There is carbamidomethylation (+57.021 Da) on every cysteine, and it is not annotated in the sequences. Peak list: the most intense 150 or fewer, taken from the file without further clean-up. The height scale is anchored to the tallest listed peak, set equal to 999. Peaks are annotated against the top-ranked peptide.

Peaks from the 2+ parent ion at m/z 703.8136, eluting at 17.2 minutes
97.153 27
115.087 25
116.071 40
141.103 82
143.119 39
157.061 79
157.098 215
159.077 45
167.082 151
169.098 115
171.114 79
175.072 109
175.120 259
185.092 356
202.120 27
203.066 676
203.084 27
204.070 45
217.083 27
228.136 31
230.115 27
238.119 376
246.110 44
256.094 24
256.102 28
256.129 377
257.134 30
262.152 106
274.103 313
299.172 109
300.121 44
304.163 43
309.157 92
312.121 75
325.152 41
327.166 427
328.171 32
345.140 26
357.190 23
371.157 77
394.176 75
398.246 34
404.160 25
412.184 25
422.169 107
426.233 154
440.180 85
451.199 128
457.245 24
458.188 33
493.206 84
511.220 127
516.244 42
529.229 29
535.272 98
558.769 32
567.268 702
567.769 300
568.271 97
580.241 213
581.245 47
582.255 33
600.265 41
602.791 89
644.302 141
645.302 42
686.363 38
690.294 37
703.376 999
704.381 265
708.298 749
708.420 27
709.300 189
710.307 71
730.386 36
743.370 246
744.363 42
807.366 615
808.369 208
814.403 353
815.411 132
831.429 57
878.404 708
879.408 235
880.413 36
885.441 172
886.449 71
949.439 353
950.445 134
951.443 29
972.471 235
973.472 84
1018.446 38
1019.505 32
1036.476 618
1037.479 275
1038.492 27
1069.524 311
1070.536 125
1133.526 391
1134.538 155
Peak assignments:
y(1) +R	175.120
y(2) +E	304.163
y(3) +M(ox)	451.199
y(4) +E	580.241
y(5) +Q	708.298
y(6) +V	807.366
y(7) +A	878.404
y(8) +A	949.439
y(9) +S	1036.476
y(10) +P	1133.526
y(10)^2	567.268
y(11)^2 +A	602.791
b(2) +SD	203.066
b(3) +A	274.103
b(4) +P	371.157
b(5) +S	458.188
b(6) +A	529.229
b(7) +A	600.265
y(4)-CH4SO	516.244
y(5)-CH4SO	644.302
y(5)-H2O	690.294
y(6)-CH4SO	743.370
y(7)-CH4SO	814.403
y(8)-CH4SO	885.441
y(9)-CH4SO	972.471
y(10)-CH4SO	1069.524
y(10)-CH4SO^2	535.272
b(3)-H2O	256.094
b(5)-H2O	440.180
b(6)-H2O	511.220
a(2)	175.072
a(3)	246.110
internal-AP-CO	141.103
internal-AV-CO	143.119
internal-PS-CO	157.098
internal-SA	159.077
internal-PS-H2O	167.082
internal-AP	169.098
internal-AV	171.114
internal-PS	185.092
internal-VQ	228.136
internal-SAA	230.115
internal-APS-H2O	238.119
internal-APS	256.129
internal-AVQ	299.172
internal-APSA	327.166
internal-PSAAV	426.233
b(2)+i	204.070
internal-APS+i	257.134
internal-APSA+i	328.171
y(10)^2+i	567.769
y(10)^2+2i	568.271
y(4)+i	581.245
y(5)-CH4SO+i	645.302
y(5)+i	709.300
y(5)+2i	710.307
y(6)+i	808.369
y(7)-CH4SO+i	815.411
y(7)+i	879.408
y(7)+2i	880.413
y(8)-CH4SO+i	886.449
y(8)+i	950.445
y(8)+2i	951.443
y(9)-CH4SO+i	973.472
y(9)+i	1037.479
y(10)-CH4SO+i	1070.536
y(10)+i	1134.538
Top candidate: SDAPSAAVQEM(ox)ER [0.99]
PTMs: oxidation on M11; Error: -1.2 ppm; Share of listed intensity explained: 83%; Bond coverage: 11 of 12; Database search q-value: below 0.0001; Protein: Small ribosomal subunit protein bS6 (rpsF, A1B0F8); Protein positions: 65-77; Species: Paracoccus denitrificans

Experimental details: The sample material stems from Paracoccus denitrificans PD1222. Conditions of this sample: strain: PD1222; material: cells; time: mid-exponential phase; extract: SDS lysate, tryptic peptides (SP3). Protein digestion was performed with trypsin. Recorded on Q Exactive.